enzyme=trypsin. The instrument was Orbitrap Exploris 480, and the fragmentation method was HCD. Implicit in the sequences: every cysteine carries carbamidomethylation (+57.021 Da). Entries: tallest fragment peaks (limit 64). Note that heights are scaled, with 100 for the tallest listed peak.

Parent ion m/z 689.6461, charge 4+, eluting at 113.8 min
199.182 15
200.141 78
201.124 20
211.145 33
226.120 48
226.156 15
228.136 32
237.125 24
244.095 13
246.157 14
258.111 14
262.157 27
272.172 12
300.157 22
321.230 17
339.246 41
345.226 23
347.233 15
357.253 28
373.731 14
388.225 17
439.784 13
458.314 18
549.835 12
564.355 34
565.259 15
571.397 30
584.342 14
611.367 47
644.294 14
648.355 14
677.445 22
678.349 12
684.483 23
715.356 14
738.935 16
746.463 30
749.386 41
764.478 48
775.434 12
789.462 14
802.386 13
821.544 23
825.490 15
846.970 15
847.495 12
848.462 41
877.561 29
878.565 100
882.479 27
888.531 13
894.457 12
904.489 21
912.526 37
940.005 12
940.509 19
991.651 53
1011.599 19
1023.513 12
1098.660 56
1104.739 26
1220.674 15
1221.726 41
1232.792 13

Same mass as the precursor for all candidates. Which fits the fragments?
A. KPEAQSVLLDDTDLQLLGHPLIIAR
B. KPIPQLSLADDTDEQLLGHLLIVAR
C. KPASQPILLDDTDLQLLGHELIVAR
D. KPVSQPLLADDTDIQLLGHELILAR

KPIPQLSLADDTDEQLLGHLLIVAR, choice B. Series b and y, matched ions: 3 for A, 21 for B, 9 for C and 2 for D.

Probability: 0.99
Fragment matches: 246.16 -> y2, 345.23 -> y3, 458.31 -> y4, 571.40 -> y5, 684.48 -> y6, 821.54 -> y7, 878.57 -> y8, 439.78 -> y8^2, 991.65 -> y9, 1104.74 -> y10, 1232.79 -> y11, 738.94 -> y13^2, 789.46 -> y14^2, 846.97 -> y15^2, 904.49 -> y16^2, 940.01 -> y17^2, 226.16 -> b2, 339.25 -> b3, 564.36 -> b5, 677.45 -> b6, 764.48 -> b7, 877.56 -> b8, 321.23 -> b3-18, 746.46 -> b7-18, 373.73 -> b7-18^2, 300.16 -> int. LAD, 940.51 -> y17^2 M+1